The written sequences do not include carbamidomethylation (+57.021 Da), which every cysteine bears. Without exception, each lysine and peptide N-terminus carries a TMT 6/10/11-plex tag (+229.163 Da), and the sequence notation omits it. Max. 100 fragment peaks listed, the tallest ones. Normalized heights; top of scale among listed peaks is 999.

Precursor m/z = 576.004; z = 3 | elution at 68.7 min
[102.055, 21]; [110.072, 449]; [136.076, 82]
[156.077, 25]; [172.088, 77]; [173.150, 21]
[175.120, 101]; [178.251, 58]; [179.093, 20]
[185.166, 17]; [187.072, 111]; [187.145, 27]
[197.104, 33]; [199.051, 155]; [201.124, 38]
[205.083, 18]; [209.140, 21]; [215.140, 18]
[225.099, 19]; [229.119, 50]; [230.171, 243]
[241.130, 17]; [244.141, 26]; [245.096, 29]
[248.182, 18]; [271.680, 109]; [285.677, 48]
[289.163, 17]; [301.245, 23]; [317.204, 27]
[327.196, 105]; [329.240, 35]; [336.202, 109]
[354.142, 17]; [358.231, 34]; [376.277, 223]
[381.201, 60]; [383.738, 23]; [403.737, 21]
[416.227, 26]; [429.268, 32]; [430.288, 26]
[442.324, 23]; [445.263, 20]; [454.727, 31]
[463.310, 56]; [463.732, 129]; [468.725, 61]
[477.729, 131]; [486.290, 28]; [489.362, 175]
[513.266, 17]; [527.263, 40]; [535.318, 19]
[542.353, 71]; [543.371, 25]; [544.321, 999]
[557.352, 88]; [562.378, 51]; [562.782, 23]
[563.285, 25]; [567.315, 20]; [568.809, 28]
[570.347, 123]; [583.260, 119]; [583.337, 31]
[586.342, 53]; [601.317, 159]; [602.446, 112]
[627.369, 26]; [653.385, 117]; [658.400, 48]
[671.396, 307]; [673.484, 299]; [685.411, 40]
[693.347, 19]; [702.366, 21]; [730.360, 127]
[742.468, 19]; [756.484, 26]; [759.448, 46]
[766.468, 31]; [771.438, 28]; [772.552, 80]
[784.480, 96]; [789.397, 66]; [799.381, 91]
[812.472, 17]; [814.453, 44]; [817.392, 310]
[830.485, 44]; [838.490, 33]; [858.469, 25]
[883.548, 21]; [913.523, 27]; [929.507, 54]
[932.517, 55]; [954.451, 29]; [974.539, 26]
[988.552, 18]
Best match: QQDESHVAILK
Conf.: near certain, 99%
PTMs: only the fixed ones
Chemical formula: C70[13C]8H130N18[15N]2O23
Calculated mass: 1724.9827 Da
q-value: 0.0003
Source protein: Carbon monoxide dehydrogenase (Dhaf_2798, B8FXA3)
Organism: Desulfitobacterium hafniense
Measured neutral mass: 1724.990 Da
Residues the ladder does not order: none
Marked peaks:
102.055	imm(E)
110.072	imm(H)
230.171	cleaved tag
354.142	internal ESH
358.231	b1
376.277	y1
468.725	b6-18(2+)
477.729	b6(2+)
486.290	b2
489.362	y2
527.263	b7(2+)
562.782	b8(2+)
563.285	b8(2+) M+1
601.317	b3
602.446	y3
673.484	y4
702.366	a4
730.360	b4
772.552	y5
789.397	a5
799.381	b5-18
817.392	b5
954.451	b6

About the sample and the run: The sample under study is from Desulfitobacterium hafniense DCB-2. Recorded for this sample: strain: DCB-2; material: cells; extract: OFF-Gel peptide fraction; fraction: 05. Proteolytic enzyme: trypsin. Data were collected with HCD fragmentation on Orbitrap Fusion Lumos.